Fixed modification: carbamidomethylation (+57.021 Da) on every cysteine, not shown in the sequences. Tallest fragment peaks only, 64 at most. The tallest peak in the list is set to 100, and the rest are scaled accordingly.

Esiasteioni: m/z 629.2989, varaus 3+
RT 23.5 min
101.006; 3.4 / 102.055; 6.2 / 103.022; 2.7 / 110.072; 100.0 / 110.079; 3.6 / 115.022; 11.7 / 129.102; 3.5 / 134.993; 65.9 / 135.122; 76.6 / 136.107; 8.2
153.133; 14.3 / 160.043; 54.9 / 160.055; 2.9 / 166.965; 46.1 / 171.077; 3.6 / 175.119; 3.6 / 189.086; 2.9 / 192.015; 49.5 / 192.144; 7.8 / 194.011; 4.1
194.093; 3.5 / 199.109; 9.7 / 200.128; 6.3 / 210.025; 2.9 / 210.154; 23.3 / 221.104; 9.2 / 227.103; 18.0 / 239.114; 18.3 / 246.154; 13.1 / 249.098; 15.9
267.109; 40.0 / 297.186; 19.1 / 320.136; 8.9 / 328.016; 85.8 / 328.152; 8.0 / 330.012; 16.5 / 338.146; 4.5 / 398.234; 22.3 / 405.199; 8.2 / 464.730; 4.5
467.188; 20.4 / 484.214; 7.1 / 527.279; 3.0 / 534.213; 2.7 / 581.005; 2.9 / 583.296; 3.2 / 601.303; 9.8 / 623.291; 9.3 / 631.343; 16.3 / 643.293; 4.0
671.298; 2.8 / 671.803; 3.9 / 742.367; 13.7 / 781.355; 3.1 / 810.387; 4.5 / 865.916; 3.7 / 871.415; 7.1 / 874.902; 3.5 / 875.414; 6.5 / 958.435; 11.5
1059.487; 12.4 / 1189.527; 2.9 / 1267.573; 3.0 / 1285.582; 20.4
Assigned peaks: [(153.133, "y1"), (210.154, "y2"), (297.186, "y3"), (398.234, "y4"), (527.279, "y5"), (742.367, "y7"), (871.415, "y8"), (958.435, "y9"), (1059.487, "y10"), (1285.582, "y12"), (643.293, "y12^2"), (810.387, "y15^2"), (267.109, "b2"), (338.146, "b3"), (467.188, "b4"), (601.303, "b5"), (464.730, "b8^2"), (135.122, "y1-18"), (136.107, "y1-17"), (192.144, "y2-18"), (1267.573, "y12-18"), (865.916, "y16-18^2"), (249.098, "b2-18"), (320.136, "b3-18"), (583.296, "b5-18"), (405.199, "b7-18^2"), (671.298, "b12-18^2"), (671.803, "b12-17^2"), (239.114, "a2"), (623.291, "precursor-18^3"), (171.077, "int(TS-18)"), (189.086, "int(TS)"), (199.109, "int(PE-28)"), (227.103, "int(PE)"), (328.152, "int(PET)"), (102.055, "immonium E"), (110.072, "immonium H")]
Proposed sequence: HEAEK[+6.0201]PETSENTETSGK[+6.0201] (confidence 99%)
Cleavages seen: 13 of 16
From protein: LIM domain and actin-binding protein 1 (Lima1, Q9ERG0)
Protein positions: 170-186
Observed mass: 1884.875 Da
Order not shown by the fragments: H1-E2, P6-E7, N11-T12

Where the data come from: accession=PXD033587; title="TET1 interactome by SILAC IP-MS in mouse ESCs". The biological material was derived from Mus musculus. Sample details: material: embryonic stem cells; silac mix: Tet1 FLAG IP (light) vs empty vector IP (heavy). Proteins were subjected to digestion with trypsin. Instrument = LTQ Orbitrap Velos; fragmentation = HCD.